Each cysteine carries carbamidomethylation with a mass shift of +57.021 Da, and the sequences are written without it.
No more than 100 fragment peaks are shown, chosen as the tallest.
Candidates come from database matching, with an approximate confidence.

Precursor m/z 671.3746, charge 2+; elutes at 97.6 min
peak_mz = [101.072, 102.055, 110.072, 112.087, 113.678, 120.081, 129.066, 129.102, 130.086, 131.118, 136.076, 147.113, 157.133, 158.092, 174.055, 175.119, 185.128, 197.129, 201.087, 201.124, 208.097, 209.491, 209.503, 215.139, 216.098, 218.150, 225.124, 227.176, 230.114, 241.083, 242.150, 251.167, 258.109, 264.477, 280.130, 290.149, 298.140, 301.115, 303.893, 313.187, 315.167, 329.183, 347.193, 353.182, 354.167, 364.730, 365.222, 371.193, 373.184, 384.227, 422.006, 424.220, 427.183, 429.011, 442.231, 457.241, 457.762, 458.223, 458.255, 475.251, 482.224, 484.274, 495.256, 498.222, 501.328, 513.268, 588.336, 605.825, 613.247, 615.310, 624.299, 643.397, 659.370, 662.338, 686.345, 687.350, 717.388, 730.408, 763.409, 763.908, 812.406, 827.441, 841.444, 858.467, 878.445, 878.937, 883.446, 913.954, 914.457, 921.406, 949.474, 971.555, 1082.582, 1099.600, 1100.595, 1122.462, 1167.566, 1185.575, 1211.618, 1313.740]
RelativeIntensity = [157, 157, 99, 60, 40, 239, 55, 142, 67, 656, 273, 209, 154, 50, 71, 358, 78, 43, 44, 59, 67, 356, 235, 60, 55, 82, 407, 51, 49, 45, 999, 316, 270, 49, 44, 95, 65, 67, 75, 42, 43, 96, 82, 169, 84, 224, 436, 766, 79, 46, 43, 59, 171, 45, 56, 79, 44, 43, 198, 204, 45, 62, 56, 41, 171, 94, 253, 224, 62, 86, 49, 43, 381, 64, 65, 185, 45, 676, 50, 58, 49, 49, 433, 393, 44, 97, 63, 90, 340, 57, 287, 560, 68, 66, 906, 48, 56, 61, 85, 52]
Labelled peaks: y1 +K 147.113, y2 +A 218.150, y3 +Q[Deamidated] 347.193, y4 +Q 475.251, y5 +L 588.336, y6 +A 659.370, y7 +A 730.408, y8 +Q 858.467, y9 +L 971.555, y10 +E 1100.595, b2 +LQ 242.150, b3 +E 371.193, b4 +L 484.274, y1-H2O 129.102, y1-NH3 130.086, y2-NH3 201.124, y3-H2O 329.183, y4-H2O 457.241, y4-NH3 458.223, y8-NH3 841.444, y10-H2O 1082.582, y11-NH3 1211.618, y11-H2O 2+ 605.825, b2-NH3 225.124, b3-H2O 353.182, b3-NH3 354.167, int AL-CO 157.133, int AL 185.128, int Q[Deamidated]A 201.087, int QE-CO 230.114, int QE 258.109, int LQA 313.187, int LQAA 384.227, int ELQA 442.231, immonium Q 101.072, immonium E 102.055
Sequence: LQELQAALQQ[Deamidated]AK [98%]
Theoretical neutral mass: 1340.7300 Da
Error: +3.5 ppm
Matched intensity: 54%
Bond coverage: 10 of 11
Protein's organism: Homo sapiens
Stretches of unproven order: L1-Q2

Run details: Sample organism: Homo sapiens. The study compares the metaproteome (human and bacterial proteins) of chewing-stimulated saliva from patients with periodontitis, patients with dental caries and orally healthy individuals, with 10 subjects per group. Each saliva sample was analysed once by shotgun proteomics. The enzyme used for digestion was trypsin. Fragmentation used: HCD.